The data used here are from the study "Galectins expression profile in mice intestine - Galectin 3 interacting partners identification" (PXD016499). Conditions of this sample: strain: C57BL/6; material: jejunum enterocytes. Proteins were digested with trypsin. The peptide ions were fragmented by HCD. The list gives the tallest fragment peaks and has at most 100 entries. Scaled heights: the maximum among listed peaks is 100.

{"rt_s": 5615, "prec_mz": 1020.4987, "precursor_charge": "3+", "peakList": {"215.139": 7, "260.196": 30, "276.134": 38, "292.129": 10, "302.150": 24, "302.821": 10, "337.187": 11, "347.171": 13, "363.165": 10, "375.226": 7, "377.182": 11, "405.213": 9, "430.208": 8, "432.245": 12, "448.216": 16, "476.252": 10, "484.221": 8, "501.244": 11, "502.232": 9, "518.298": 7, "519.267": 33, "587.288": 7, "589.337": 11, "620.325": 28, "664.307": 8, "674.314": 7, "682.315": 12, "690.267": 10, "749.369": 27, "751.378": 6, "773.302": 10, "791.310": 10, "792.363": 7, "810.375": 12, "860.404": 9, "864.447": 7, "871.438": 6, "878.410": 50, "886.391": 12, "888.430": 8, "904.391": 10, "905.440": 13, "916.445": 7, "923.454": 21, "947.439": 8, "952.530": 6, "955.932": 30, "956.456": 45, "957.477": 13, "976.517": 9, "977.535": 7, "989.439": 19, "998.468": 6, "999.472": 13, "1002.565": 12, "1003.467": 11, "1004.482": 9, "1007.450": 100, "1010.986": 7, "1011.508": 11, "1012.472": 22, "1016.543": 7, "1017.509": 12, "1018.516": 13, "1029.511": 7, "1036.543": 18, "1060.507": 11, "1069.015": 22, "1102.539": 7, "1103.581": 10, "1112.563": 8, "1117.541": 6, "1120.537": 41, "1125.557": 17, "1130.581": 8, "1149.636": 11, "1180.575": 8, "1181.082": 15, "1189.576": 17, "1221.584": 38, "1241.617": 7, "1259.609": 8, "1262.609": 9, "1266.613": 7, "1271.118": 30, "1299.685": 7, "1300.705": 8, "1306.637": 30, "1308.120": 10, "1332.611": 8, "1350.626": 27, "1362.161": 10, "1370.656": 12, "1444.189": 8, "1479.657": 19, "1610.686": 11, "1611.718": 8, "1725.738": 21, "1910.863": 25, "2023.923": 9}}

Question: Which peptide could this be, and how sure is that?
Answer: ATFQAYQILIGKDMEETIEEETSGDLK [0.99]

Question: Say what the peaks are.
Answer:
215.139,int(TI)
260.196,y(2)
276.134,int(FQ)
292.129,int(YQ)
302.150,b(3)-H2O
347.171,int(FQA)
363.165,int(QAY)
375.226,y(3)
377.182,int(TFQ)
405.213,int(YQI)
430.208,b(4)-H2O
432.245,y(4)
448.216,b(4)
476.252,int(AYQI)
501.244,b(5)-H2O
502.232,b(5)-NH3
518.298,int(YQIL)
620.325,y(6)
664.307,b(6)-H2O
682.315,b(6)
749.369,y(7)
792.363,b(7)-H2O
810.375,b(7)
860.404,y(8)-H2O
878.410,y(8)
905.440,b(8)-H2O
923.454,b(8)
955.932,y(17)++
989.439,y(9)-H2O
1003.467,y(18)-H2O++
1007.450,y(9)
1012.472,y(18)++
1036.543,b(9)
1060.507,y(19)-NH3++
1069.015,y(19)++
1102.539,y(10)-H2O
1120.537,y(10)
1125.557,y(20)++
1149.636,b(10)
1180.575,y(21)-H2O++
1181.082,y(21)-NH3++
1189.576,y(21)++
1221.584,y(11)
1262.609,b(22)-NH3++
1271.118,b(22)++
1306.637,y(23)++
1332.611,y(12)-H2O
1350.626,y(12)
1362.161,y(24)-NH3++
1370.656,y(24)++
1444.189,y(25)++
1479.657,y(13)
1610.686,y(14)
1725.738,y(15)
1910.863,y(17)
2023.923,y(18)

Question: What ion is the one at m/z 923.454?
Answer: m/z 923.454 is b(8): the first 8 residues (ATFQAYQI), charge 1+.